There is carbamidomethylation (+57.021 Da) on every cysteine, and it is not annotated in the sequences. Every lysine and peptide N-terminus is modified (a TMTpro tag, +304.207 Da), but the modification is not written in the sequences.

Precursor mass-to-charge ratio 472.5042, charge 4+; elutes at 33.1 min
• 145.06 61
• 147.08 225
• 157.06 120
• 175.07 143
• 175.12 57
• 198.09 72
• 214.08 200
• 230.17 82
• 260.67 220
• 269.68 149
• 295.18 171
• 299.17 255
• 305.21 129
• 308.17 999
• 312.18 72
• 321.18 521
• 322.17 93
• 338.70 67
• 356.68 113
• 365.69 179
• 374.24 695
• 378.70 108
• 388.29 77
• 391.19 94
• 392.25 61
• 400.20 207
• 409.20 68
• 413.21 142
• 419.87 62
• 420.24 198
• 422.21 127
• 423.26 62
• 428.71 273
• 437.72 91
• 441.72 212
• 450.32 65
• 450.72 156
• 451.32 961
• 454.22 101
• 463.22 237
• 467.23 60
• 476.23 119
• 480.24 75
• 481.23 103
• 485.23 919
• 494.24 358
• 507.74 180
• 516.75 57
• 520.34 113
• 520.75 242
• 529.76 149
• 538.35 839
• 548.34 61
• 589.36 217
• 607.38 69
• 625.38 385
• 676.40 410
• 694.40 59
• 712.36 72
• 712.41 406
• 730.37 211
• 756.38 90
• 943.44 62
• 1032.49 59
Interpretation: DTS(-h2o)PSSGSAVSSSK (15%); alternatively DTSPS(-h2o)SGSAVSSSK (15%); alternatively DT(-h2o)SPSSGSAVSSSK (10%)
These differ only in where the modification sits.
Measured neutral mass: 1885.988 Da
Fragment matches, taking the likeliest candidate: 260.67 = y2-H2O^2+, 269.68 = y2^2+, 305.21 = cleaved tag, 392.25 = a1, 420.24 = b1, 451.32 = y1, 520.34 = y2-H2O, 538.35 = y2, 607.38 = y3-H2O, 625.38 = y3, 694.40 = y4-H2O, 712.41 = y4, 756.38 = b5-H2O

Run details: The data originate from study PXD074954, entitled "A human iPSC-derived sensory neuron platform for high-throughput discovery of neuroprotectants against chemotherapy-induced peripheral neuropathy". Sample species: Homo sapiens. Recorded for this sample: run type: fraction series; extract: Fe-NTA phosphopeptide enrichment; fraction: 2. Enzyme: trypsin. How were the spectra acquired? On Orbitrap Ascend, using HCD.